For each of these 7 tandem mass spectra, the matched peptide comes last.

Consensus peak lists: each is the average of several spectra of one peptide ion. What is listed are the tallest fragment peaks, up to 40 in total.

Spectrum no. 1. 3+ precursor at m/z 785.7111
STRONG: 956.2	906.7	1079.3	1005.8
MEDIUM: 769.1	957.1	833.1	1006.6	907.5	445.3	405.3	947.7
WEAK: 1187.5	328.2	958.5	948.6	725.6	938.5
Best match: TPFVVFQGHRPMYTSSDETR [90%]
Explained peaks: y3 405.3, y8 958.5, y13++ 769.1, y14++ 833.1, y15++ 906.7, y16++ 956.2, y17++ 1005.8, y18++ 1079.3, b4 445.3, b3-H2O 328.2

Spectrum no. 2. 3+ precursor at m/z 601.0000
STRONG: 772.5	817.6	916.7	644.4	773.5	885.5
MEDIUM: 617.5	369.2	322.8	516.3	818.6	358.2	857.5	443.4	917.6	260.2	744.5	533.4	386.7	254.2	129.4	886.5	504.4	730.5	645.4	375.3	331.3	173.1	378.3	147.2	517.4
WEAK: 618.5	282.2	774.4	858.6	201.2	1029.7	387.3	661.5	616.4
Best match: RPDFQQIVSILEDLK [99%]
Explained peaks: y1 147.2, y2 260.2, y3 375.3, y4 504.4, y5 617.5, y6 730.5, y7 817.6, y8 916.7, y9 1029.7, b2 254.2, b3 369.2, b4 516.3, b5 644.4, b5++ 322.8, b6 772.5, b6++ 386.7, b7 885.5, b7++ 443.4, a5 616.4, a6 744.5, b4 isotope 517.4, y5 isotope 618.5, b5 isotope 645.4, b6 isotope 773.5, y7 isotope 818.6, b7 isotope 886.5, y8 isotope 917.6

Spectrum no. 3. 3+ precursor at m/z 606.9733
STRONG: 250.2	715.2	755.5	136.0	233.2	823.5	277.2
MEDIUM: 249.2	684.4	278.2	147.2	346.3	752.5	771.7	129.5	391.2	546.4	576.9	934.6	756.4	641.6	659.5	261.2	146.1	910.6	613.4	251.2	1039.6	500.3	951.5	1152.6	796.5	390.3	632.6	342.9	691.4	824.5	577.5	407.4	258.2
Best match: SHGM[Oxidation]AIAALQASEEFLK [99%]
Explained peaks: y1 147.2, y3 407.4, y6 752.5, y7 823.5, y8 951.5, b5 500.3, b6 613.4, b7 684.4, b7++ 342.9, b8 755.5, y3-NH3 390.3, y8-NH3 934.6, b15-H2O++ 771.7, b8 isotope 756.4, y7 isotope 824.5

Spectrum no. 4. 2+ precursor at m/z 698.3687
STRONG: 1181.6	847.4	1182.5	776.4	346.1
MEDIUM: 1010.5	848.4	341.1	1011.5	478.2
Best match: TIGNYASVLMAQK [90%]
Explained peaks: y3 346.1, y7 776.4, y8 847.4, y9 1010.5, y11 1181.6, y8 isotope 848.4, y9 isotope 1011.5, y11 isotope 1182.5

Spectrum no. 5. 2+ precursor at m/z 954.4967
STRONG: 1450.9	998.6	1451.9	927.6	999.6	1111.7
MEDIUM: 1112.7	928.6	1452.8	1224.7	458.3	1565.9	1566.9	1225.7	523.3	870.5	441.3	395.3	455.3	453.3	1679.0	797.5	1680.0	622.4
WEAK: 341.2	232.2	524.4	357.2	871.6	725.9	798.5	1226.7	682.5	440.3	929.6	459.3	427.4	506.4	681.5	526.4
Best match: TQLDPELIAGFTVQYGR [99%]
Explained peaks: y2 232.2, y3 395.3, y4 523.3, y5 622.4, y7 870.5, y8 927.6, y9 998.6, y10 1111.7, y11 1224.7, y13 1450.9, y13++ 725.9, y14 1565.9, y15 1679.0, b4 458.3, b7 797.5, y4-NH3 506.4, y8-H2O++ 455.3, b4-H2O 440.3, b4-NH3 441.3, b4 isotope 459.3, b7 isotope 798.5, y7 isotope 871.6, y8 isotope 928.6, y9 isotope 999.6, y10 isotope 1112.7, y11 isotope 1225.7, y13 isotope 1451.9, y14 isotope 1566.9, y15 isotope 1680.0

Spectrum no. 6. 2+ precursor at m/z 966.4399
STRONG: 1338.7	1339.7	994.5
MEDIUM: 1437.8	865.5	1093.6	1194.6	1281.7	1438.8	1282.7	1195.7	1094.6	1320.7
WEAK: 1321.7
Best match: SMEFVGSTVESLTMEER [90%]
Explained peaks: y7 865.5, y8 994.5, y9 1093.6, y10 1194.6, y11 1281.7, y12 1338.7, y13 1437.8, y12-H2O 1320.7, y9 isotope 1094.6, y10 isotope 1195.7, y11 isotope 1282.7, y12 isotope 1339.7, y13 isotope 1438.8

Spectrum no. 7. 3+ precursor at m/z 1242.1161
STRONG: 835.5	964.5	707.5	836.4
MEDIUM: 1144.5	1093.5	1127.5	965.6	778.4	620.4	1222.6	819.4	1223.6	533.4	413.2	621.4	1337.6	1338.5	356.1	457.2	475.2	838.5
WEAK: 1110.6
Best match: VDEDDDEALS[Phospho]HS[Phospho]EPEEGEDEDEEEGASSSAVTR [90%]
Explained peaks: y5 533.4, y6 620.4, y7 707.5, y8 778.4, y9 835.5, y10 964.5, y11 1093.5, y12 1222.6, y13 1337.6, y9 isotope 836.4, y10 isotope 965.6, y12 isotope 1223.6, y13 isotope 1338.5

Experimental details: This sample is of Zea mays origin. MS/MS fragmentation: HCD. Fragment tolerance: 0.5 m/z.